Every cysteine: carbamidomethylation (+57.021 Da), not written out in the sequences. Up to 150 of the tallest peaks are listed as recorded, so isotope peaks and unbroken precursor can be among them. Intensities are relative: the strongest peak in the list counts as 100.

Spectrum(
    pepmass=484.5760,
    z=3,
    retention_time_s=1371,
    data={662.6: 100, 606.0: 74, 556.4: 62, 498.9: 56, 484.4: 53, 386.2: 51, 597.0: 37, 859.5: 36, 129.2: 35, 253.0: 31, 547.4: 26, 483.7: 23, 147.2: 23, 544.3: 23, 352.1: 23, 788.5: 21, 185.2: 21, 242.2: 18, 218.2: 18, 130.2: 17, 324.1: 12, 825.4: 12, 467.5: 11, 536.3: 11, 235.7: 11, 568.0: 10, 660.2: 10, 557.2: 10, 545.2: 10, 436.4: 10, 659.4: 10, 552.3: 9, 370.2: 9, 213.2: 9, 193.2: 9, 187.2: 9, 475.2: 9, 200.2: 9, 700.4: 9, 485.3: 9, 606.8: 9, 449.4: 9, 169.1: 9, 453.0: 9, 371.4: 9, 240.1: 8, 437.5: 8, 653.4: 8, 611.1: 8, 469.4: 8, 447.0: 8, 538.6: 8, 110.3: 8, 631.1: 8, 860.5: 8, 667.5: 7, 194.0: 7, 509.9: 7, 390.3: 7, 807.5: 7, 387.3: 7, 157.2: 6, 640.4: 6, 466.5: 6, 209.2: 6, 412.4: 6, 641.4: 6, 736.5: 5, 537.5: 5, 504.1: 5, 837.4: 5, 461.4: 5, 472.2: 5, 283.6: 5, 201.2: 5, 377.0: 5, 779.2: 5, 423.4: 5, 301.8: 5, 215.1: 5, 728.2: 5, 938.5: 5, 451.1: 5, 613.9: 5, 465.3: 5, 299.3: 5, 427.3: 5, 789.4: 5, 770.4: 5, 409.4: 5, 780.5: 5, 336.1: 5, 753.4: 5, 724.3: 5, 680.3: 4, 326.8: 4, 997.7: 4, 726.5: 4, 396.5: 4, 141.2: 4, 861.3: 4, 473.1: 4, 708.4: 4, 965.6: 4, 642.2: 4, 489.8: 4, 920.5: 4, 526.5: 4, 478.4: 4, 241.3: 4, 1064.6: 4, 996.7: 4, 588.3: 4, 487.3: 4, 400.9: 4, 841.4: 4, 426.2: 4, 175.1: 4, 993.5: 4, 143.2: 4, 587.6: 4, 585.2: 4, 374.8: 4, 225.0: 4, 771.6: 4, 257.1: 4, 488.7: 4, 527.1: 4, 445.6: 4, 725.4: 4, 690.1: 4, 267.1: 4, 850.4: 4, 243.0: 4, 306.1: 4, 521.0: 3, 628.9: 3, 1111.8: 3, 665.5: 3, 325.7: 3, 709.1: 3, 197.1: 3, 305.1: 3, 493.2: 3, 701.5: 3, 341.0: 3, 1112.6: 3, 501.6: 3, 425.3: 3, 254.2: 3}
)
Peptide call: GALVDHAEN[Deamidated]GTPAAK
Certainty: very strong, 98%
Modifications: deamidation on N9
Mass error: +0.7 ppm
Explained intensity: 43%
Residues whose order the peaks leave open: G1-A2, P12-A13
Assigned peaks:
  129.2 b2 or y1-H2O
  147.2 y1
  200.2 y2-H2O
  218.2 y2
  242.2 b3
  371.4 y11³⁺
  386.2 y4
  387.3 y4 M+1
  487.3 y5
  498.9 y10²⁺
  544.3 y6
  545.2 y6 M+1
  547.4 y11-H2O²⁺
  556.4 y11²⁺
  597.0 y12-H2O²⁺
  606.0 y12²⁺
  659.4 y7
  662.6 y13²⁺
  788.5 y8
  789.4 y8 M+1
  859.5 y9
  860.5 y9 M+1

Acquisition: The analysed material came from Methylorubrum extorquens PA1. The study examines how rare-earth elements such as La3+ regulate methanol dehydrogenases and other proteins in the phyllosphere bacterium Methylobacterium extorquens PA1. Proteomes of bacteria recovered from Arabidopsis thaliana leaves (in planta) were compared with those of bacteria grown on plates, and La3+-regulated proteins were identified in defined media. The sample: strain: PA1; material: bacterial cells. Proteolysis: trypsin. Tandem mass spectra were obtained on Orbitrap Fusion by means of HCD fragmentation. Low-resolution MS/MS; allow 0.5 m/z on fragment masses.